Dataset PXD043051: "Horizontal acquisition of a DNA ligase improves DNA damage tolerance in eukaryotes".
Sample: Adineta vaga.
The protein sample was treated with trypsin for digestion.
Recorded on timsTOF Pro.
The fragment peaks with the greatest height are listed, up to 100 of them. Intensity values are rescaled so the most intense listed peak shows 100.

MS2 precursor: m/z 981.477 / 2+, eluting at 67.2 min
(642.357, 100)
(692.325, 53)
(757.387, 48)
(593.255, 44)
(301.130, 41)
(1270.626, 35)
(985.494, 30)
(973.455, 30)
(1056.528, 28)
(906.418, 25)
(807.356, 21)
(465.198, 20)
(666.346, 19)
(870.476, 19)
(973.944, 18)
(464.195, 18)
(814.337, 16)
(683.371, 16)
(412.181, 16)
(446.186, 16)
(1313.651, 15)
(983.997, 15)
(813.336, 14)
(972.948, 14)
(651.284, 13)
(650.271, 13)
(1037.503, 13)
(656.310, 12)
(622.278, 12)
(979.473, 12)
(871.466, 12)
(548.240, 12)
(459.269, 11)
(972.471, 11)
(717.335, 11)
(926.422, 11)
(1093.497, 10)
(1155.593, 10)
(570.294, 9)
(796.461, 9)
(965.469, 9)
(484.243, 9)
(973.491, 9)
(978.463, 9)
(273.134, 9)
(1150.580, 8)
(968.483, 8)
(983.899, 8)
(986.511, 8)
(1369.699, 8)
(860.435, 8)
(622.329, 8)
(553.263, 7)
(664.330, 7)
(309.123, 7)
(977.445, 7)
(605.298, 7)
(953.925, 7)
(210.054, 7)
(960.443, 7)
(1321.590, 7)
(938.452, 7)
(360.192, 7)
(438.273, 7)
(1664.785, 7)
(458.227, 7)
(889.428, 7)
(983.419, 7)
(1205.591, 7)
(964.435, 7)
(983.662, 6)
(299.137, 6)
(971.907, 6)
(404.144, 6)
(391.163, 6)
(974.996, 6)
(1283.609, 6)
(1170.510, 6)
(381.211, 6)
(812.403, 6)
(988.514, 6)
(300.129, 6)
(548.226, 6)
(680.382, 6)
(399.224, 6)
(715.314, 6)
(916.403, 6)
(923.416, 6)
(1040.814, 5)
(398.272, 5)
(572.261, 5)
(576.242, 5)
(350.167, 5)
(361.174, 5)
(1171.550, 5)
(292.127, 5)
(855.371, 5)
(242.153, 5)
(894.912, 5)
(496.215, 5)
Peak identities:
642.357 → y5
757.387 → y6
870.476 → y7
985.494 → y8
1056.528 → y9
1155.593 → y10
1270.626 → y11
1369.699 → y12
889.428 → y16++
593.255 → b6
692.325 → b7
807.356 → b8
906.418 → b9
977.445 → b10
1205.591 → b12
968.483 → y8-NH3
412.181 → b5-H2O
664.330 → a7
972.471 → p-H2O++
972.948 → p-NH3++
399.224 → internal VADI
973.455 → p-NH3++ isotope
Top hit: SPGSTYVDVADIDPEQIR [98%]
PTMs: none
Chemical formula: C84H132N22O32
Calculated monoisotopic mass: 1960.9378 Da
Intensity explained: 43%
Bonds covered: 9 of 17
Neutral mass: 1960.939 Da